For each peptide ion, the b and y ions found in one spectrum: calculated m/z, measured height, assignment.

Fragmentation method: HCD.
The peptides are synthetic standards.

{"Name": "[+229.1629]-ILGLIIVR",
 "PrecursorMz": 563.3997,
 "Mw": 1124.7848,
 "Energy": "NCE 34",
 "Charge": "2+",
 "peakList": [[175.119, 91, "y1"], [274.187, 7, "y2"], [343.254, 58, "b1"], [456.338, 25, "b2"], [513.360, 14, "b3"], [626.444, 62, "b4"], [670.461, 32, "y6"], [739.528, 100, "b5"], [783.545, 75, "y7"], [852.612, 65, "b6"], [951.680, 34, "b7"]]}

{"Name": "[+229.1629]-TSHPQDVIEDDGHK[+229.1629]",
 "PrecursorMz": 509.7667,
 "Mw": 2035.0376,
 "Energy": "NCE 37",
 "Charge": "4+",
 "peakList": [[257.171, 53, "y2(2+)"], [278.158, 9, "b3(2+)"], [285.682, 33, "y3(2+)"], [326.684, 2, "b4(2+)"], [331.218, 12, "b1"], [343.195, 22, "y4(2+)"], [376.276, 93, "y1"], [390.714, 14, "b5(2+)"], [400.709, 14, "y5(2+)"], [418.250, 50, "b2"], [448.227, 76, "b6(2+)"], [465.230, 14, "y6(2+)"], [494.586, 18, "y11(3+)"], [497.761, 41, "b7(2+)"], [513.335, 20, "y2"], [521.772, 30, "y7(2+)"], [554.303, 15, "b8(2+)"], [555.309, 100, "b3"], [570.356, 18, "y3"], [618.825, 4, "b9(2+)"], [628.820, 21, "y9(2+)"], [676.338, 7, "b10(2+)"], [685.383, 13, "y4"], [692.849, 9, "y10(2+)"], [733.852, 6, "b11(2+)"], [741.375, 5, "y11(2+)"], [762.362, 2, "b12(2+)"], [800.410, 17, "y5"], [895.447, 4, "b6"], [929.453, 19, "y6"], [994.516, 3, "b7"], [1042.537, 9, "y7"]]}

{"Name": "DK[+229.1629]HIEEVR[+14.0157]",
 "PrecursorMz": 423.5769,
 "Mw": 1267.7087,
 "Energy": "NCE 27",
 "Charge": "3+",
 "peakList": [[189.135, 10, "y1"], [288.203, 22, "y2"], [305.679, 100, "b3(2+)"], [330.190, 5, "y5(2+)"], [362.221, 13, "b4(2+)"], [398.719, 36, "y6(2+)"], [417.246, 13, "y3"], [426.742, 6, "b5(2+)"], [473.292, 61, "b2"], [491.264, 15, "b6(2+)"], [540.798, 2, "b7(2+)"], [546.288, 79, "y4"], [610.351, 24, "b3"], [659.372, 42, "y5"]]}

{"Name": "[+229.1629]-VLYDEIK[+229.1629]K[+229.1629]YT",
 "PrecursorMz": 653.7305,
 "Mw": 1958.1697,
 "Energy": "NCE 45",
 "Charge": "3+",
 "peakList": [[329.239, 100, "b1"], [442.323, 49, "b2"], [499.326, 4, "y4(2+)"], [555.868, 7, "y5(2+)"], [605.386, 14, "b3"], [620.389, 12, "y6(2+)"], [640.387, 21, "y3"], [660.402, 6, "b7(2+)"], [677.903, 2, "y7(2+)"], [720.413, 54, "b4"], [759.434, 5, "y8(2+)"], [815.976, 4, "y9(2+)"], [849.456, 38, "b5"], [962.540, 12, "b6"], [997.645, 4, "y4"]]}

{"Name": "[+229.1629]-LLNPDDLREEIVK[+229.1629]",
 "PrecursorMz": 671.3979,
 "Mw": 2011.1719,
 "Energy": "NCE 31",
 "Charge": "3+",
 "peakList": [[343.254, 4, "b1"], [376.276, 4, "y1"], [456.338, 3, "b2"], [475.344, 3, "y2"], [558.353, 100, "y7(2+)"], [570.381, 6, "b3"], [583.840, 3, "b8(2+)"], [588.428, 4, "y3"], [615.866, 18, "y8(2+)"], [648.361, 1, "b9(2+)"], [712.883, 4, "b10(2+)"], [717.471, 2, "y4"], [721.906, 5, "y10(2+)"], [769.425, 1, "b11(2+)"], [778.928, 4, "y11(2+)"], [782.461, 8, "b5"], [818.959, 2, "b12(2+)"], [835.470, 7, "y12(2+)"], [846.513, 3, "y5"], [897.488, 35, "b6"]]}

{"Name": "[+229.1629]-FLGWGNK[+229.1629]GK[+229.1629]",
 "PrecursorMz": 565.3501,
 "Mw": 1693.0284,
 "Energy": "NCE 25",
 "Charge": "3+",
 "peakList": [[376.276, 6, "y1"], [377.239, 57, "b1"], [395.781, 14, "y3(2+)"], [433.297, 21, "y2"], [452.803, 10, "y4(2+)"], [481.313, 46, "y5(2+)"], [490.323, 38, "b2"], [547.344, 19, "b3"], [574.353, 19, "y6(2+)"], [602.864, 100, "y7(2+)"], [631.377, 28, "b7(2+)"], [659.406, 98, "y8(2+)"], [790.445, 5, "b5"], [961.620, 6, "y5"]]}

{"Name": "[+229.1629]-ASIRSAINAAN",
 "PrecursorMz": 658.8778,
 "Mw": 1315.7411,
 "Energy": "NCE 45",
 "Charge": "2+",
 "peakList": [[133.061, 59, "y1"], [204.098, 15, "y2"], [275.135, 2, "y3"], [301.207, 28, "b1"], [372.732, 11, "b5(2+)"], [388.239, 31, "b2"], [408.250, 24, "b6(2+)"], [464.793, 18, "b7(2+)"], [501.323, 35, "b3"], [521.814, 100, "b8(2+)"], [557.333, 18, "b9(2+)"], [592.851, 6, "b10(2+)"], [657.424, 4, "b4"], [744.457, 4, "b5"], [815.494, 8, "b6"], [1016.548, 3, "y10"], [1042.621, 12, "b8"]]}

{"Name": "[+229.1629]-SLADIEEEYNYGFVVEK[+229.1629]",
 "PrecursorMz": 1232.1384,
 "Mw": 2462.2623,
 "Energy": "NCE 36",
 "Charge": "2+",
 "peakList": [[317.202, 26, "b1"], [376.276, 43, "y1"], [430.286, 23, "b2"], [501.323, 22, "b3"], [505.318, 33, "y2"], [604.387, 34, "y3"], [616.350, 100, "b4"], [703.455, 18, "y4"], [729.434, 22, "b5"], [850.524, 10, "y5"], [858.477, 25, "b6"], [907.545, 25, "y6"], [987.520, 21, "b7"], [1070.608, 11, "y7"], [1116.562, 29, "b8"], [1184.651, 12, "y8"], [1279.625, 12, "b9"], [1347.715, 10, "y9"], [1393.668, 10, "b10"], [1476.757, 3, "y10"], [1556.732, 5, "b11"], [1605.800, 2, "y11"], [1613.753, 4, "b12"], [1734.842, 6, "y12"], [1847.927, 2, "y13"]]}

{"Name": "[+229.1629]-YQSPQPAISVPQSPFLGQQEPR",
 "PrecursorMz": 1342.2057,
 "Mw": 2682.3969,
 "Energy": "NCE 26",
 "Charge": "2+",
 "peakList": [[272.172, 54, "y2"], [393.234, 13, "b1"], [401.214, 4, "y3"], [521.292, 29, "b2"], [529.273, 6, "y4"], [608.324, 57, "b3"], [714.353, 17, "y6"], [827.437, 4, "y7"], [833.435, 66, "b5"], [925.992, 6, "y17(2+)"], [1001.525, 16, "b7"], [1038.547, 9, "y19(2+)"], [1071.558, 26, "y9"], [1114.609, 37, "b8"], [1146.093, 4, "y21(2+)"], [1158.590, 9, "y10"], [1201.641, 17, "b9"], [1300.710, 87, "b10"], [1383.702, 100, "y12"], [1482.770, 6, "y13"], [1525.821, 5, "b12"], [1569.802, 17, "y14"], [1612.853, 7, "b13"], [1682.886, 5, "y15"], [1850.976, 6, "y17"]]}

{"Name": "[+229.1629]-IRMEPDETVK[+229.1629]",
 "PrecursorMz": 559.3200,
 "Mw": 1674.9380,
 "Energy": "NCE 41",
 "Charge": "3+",
 "peakList": [[250.181, 31, "b2(2+)"], [315.702, 6, "b3(2+)"], [343.254, 12, "b1"], [376.276, 92, "y1"], [380.223, 45, "b4(2+)"], [428.749, 11, "b5(2+)"], [459.261, 3, "y6(2+)"], [475.344, 47, "y2"], [486.263, 100, "b6(2+)"], [499.355, 5, "b2"], [550.784, 22, "b7(2+)"], [576.392, 37, "y3"], [601.308, 16, "b8(2+)"], [630.396, 3, "b3"], [650.842, 3, "b9(2+)"], [667.353, 3, "y9(2+)"], [705.434, 41, "y4"], [759.438, 23, "b4"], [820.461, 13, "y5"], [917.514, 25, "y6"], [971.518, 24, "b6"], [1046.557, 2, "y7"], [1100.561, 9, "b7"], [1177.597, 2, "y8"], [1201.608, 6, "b8"], [1300.677, 3, "b9"]]}

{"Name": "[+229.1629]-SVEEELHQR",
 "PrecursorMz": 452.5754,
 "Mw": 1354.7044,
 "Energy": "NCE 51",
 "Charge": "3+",
 "peakList": [[175.119, 43, "y1"], [220.622, 14, "y3(2+)"], [303.178, 32, "y2"], [317.202, 100, "b1"], [416.271, 50, "b2"], [440.236, 20, "y3"], [545.313, 46, "b3"], [553.320, 5, "y4"], [674.356, 11, "b4"], [682.363, 1, "y5"], [803.398, 2, "b5"]]}

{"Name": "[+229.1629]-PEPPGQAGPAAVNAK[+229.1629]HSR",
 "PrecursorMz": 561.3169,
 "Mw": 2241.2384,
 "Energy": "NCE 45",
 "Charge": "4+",
 "peakList": [[175.119, 20, "y1"], [262.151, 3, "y2"], [327.223, 2, "b1"], [378.738, 1, "y4(2+)"], [399.210, 4, "y3"], [414.256, 3, "y5(2+)"], [427.253, 2, "y10(3+)"], [456.266, 100, "b2"], [471.278, 7, "y6(2+)"], [520.812, 8, "y7(2+)"], [553.318, 43, "b3"], [556.330, 17, "y8(2+)"], [591.849, 18, "y9(2+)"], [639.348, 2, "y17(3+)"], [640.375, 17, "y10(2+)"], [650.371, 2, "b4"], [668.886, 17, "y11(2+)"], [704.405, 9, "y12(2+)"], [707.393, 22, "b5"], [756.468, 2, "y4"], [768.434, 1, "y13(2+)"], [827.505, 3, "y5"], [835.451, 10, "b6"], [906.488, 3, "b7"], [941.548, 8, "y6"], [1040.616, 6, "y7"], [1111.653, 5, "y8"], [1182.690, 7, "y9"]]}

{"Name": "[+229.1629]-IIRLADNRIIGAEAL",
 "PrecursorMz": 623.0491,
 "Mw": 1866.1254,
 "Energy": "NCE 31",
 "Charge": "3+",
 "peakList": [[132.102, 22, "y1"], [203.139, 20, "y2"], [306.723, 13, "b3(2+)"], [343.254, 3, "b1"], [363.265, 1, "b4(2+)"], [398.784, 3, "b5(2+)"], [456.297, 100, "b6(2+)"], [513.319, 3, "b7(2+)"], [573.324, 1, "y6"], [591.369, 5, "b8(2+)"], [647.911, 1, "b9(2+)"], [732.964, 1, "b11(2+)"], [762.946, 1, "y14(2+)"], [768.483, 3, "b12(2+)"], [833.004, 15, "b13(2+)"], [842.509, 1, "y8"], [868.523, 8, "b14(2+)"], [911.588, 2, "b6"], [956.552, 18, "y9"], [1255.700, 1, "y12"]]}